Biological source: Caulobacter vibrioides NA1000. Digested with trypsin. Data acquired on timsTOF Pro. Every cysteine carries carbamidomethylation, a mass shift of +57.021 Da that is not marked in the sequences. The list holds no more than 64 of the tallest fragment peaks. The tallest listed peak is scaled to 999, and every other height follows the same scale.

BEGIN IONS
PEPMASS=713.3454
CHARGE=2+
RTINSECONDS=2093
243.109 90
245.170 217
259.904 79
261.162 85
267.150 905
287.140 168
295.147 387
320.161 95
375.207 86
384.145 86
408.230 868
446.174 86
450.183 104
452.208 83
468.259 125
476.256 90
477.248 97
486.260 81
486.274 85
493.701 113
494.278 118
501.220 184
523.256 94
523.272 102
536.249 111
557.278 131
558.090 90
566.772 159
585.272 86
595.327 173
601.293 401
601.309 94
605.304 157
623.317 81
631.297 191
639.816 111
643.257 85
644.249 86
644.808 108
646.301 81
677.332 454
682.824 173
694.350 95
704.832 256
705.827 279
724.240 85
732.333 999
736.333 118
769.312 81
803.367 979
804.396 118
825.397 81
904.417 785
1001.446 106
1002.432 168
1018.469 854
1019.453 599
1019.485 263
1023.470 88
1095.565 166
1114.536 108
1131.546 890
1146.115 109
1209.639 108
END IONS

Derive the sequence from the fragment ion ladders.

Since the precursor at m/z 713.3454 has charge 2+, its neutral mass is 1424.676 Da.

y series read C-terminus first; origin at water plus a proton (19.018):
y? 486.274: +467.256 = an unread stretch
y? 601.293: +115.019 = D
y? 732.333: +131.040 = M
y? 803.367: +71.034 = A
y? 904.417: +101.050 = T
y? 1018.469: +114.052 = N
y? 1131.546: +113.077 = L/I
Intact peptide (MH+) less the final y ion: 294.14 = tentatively F + F

Reading from the N-terminal end, the b series starts at a proton (1.007):
b2 295.147: +294.140 = tentatively F + F
b3 408.230: +113.083 = L/I
b5 623.317: +215.087 = possibly N + T, or Q + S (order not shown)
b6 694.350: +71.033 = A
b7 825.397: +131.047 = M

Together the steps give <294.140>LNTAMD<467.256>, with each open stretch written as its mass. I and L are not distinguished.

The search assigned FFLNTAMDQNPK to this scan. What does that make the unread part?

FF weighs 294.137, for the gap of 294.140.
QNPK weighs 467.249, for the gap of 467.256.
Calculated mass 1424.676 Da; observed 1424.676 Da.

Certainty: secure
Fragment annotation: QN internal (243.109), FL internal (261.162), a(2) (267.150), b(2) (295.147), b(3) (408.230), y(4)-H2O (468.259), y(4) (486.274), y(9)-NH3 2+ (501.220), y(10)-H2O 2+ (557.278), a(5) (595.327), y(5) (601.293), b(5)-H2O (605.304), b(5) (623.317), y(11)-NH3 2+ (631.297), y(11) 2+ (639.816), b(6)-NH3 (677.332), b(6) (694.350), precursor-NH3 2+ (704.832), y(6) (732.333), y(7) (803.367), b(7) (825.397), y(8) (904.417), y(9)-NH3 (1001.446), y(9) (1018.469), y(10)-NH3 (1114.536), y(10) (1131.546)